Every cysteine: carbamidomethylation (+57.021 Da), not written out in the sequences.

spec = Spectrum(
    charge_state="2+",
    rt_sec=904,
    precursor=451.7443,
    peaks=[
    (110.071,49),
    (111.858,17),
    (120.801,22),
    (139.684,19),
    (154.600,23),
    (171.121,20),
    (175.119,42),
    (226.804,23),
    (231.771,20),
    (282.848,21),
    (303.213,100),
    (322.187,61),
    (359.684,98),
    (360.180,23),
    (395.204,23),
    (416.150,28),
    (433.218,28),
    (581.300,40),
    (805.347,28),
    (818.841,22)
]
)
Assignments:
Imm-H 110.071
y1 175.119
b3 322.187
y6(2+) 359.684
y7(2+) 395.204
b6 581.300
Plausible peptides:
* IAHGTTFR [confident, 98%]
Elemental formula: C40H63N13O11
Calculated mass: 901.4770 Da
Share of listed intensity explained: 44%
Bonds covered: 5 of 7
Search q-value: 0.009

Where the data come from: The protease used was trypsin. Which instrument and fragmentation? Q Exactive and HCD.